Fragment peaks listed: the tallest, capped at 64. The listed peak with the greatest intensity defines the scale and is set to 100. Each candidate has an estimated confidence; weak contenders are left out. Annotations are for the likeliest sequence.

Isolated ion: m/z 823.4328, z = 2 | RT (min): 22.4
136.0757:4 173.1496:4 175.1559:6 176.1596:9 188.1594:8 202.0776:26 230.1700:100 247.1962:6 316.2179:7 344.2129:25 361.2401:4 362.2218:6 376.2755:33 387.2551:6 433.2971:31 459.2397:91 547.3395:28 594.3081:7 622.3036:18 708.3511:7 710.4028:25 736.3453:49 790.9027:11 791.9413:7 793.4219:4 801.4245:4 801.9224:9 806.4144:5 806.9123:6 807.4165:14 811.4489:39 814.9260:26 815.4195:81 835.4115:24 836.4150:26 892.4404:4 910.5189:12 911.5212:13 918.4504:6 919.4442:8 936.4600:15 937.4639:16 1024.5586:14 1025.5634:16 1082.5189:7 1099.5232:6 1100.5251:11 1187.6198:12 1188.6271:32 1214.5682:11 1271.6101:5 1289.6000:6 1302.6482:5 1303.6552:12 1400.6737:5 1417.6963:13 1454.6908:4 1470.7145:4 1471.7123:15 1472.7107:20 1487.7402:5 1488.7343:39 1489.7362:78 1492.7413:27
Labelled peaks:
- 376.2755: y1
- 433.2971: y2
- 547.3395: y3
- 710.4028: y4
- 811.4489: y5
- 910.5189: y6
- 1024.5586: y7
- 1187.6198: y8
- 1302.6482: y9
- 344.2129: b1
- 459.2397: b2
- 622.3036: b3
- 736.3453: b4
- 835.4115: b5
- 936.4600: b6
- 1099.5232: b7
- 918.4504: b6-H2O
- 316.2179: a1
- 708.3511: a4
- 807.4165: a5
- 814.9260: p-NH3++
- 136.0757: immonium Y
- 230.1700: tag ion
- 911.5212: y6 M+1
- 937.4639: b6 M+1
- 1025.5634: y7 M+1
Top hit: [+229.1629]-NDYNVTYNGK[+229.1629] [99%]
Formula: C67[13C]8H114N16[15N]2O23
Monoisotopic mass: 1644.8513 Da
Precursor mass error: -0.2 ppm
Explained intensity: 54%
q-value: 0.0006
Stretches of unproven order: none

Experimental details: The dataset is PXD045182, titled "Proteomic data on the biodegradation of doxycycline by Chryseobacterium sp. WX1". Organism: Chryseobacterium sp. P567. Experimental condition: strain: WX1; material: cells; time: 24 h; medium: doxycycline degradation medium. The proteins were cleaved with trypsin. The instrument was Orbitrap Exploris 480, and the fragmentation method was HCD.